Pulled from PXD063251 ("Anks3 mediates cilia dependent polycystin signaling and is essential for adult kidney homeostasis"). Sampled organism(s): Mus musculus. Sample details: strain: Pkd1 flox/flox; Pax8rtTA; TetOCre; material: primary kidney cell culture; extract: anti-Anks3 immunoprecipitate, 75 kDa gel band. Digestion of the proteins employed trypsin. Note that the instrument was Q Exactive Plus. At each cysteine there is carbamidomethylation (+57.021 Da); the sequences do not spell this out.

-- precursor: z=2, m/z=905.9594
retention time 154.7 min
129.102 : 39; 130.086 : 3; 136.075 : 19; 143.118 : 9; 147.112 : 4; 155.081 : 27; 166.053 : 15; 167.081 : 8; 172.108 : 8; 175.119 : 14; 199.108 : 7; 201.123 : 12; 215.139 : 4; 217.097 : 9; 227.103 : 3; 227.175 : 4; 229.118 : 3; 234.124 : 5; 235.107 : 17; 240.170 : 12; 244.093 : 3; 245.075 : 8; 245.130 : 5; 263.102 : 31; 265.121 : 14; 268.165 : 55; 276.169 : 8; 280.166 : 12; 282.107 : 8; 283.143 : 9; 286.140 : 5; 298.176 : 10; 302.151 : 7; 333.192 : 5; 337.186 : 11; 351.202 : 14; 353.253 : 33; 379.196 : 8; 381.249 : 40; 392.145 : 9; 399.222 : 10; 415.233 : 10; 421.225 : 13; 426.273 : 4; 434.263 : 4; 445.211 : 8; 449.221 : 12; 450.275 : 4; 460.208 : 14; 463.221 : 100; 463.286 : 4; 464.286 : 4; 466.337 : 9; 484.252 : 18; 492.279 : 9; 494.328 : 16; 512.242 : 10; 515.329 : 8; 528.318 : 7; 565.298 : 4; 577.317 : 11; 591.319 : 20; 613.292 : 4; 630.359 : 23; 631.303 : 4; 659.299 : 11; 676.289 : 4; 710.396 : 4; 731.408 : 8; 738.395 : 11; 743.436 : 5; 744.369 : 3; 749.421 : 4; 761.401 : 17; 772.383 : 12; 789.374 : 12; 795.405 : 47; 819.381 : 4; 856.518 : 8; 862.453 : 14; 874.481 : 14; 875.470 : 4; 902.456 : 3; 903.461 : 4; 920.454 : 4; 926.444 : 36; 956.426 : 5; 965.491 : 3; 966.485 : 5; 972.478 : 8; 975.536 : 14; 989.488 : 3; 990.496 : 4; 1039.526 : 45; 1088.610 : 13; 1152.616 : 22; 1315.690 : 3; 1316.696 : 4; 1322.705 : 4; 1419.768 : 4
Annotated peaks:
- y1 +M(+15.99), 166.053
- y2 +V, 265.121
- y4 +PT, 463.221
- y5 +K, 591.319
- y6 +F, 738.395
- y7 +G, 795.405
- y8 +M, 926.444
- y9 +L, 1039.526
- y10 +I, 1152.616
- y12 +GL, 1322.705
- y13 +P, 1419.768
- y13^2+, 710.396
- b2 +FD, 263.102
- b3 +E, 392.145
- b6 +PGL, 659.299
- b7 +I, 772.383
- y2-CH4SO, 201.123
- y4-CH4SO, 399.222
- y4-H2O, 445.211
- y7-CH4SO, 731.408
- y8-CH4SO, 862.453
- y9-CH4SO, 975.536
- y10-CH4SO, 1088.610
- a2, 235.107
- a6, 631.303
- internal-PGL, 268.165
- internal-PTV-H2O, 280.166
- internal-PTV, 298.176
- internal-LMG, 302.151
- internal-GFK, 333.192
- internal-PGLI, 381.249
- internal-ILMG, 415.233
- internal-KPTV, 426.273
- internal-LMGF, 449.221
Possible sequences:
1) FDEPGLILMGFKPTVM(+15.99)	almost certain
Mods: oxidation on M16
Formula: C84H131N17O23S2
Calculated mass: 1809.9045 Da
Matched intensity: 53%
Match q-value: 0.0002
Protein's organism: Mus musculus
Termini: one end was not made by the enzyme
Order not fixed by the main ion series: F1-D2, G5-L6, P13-T14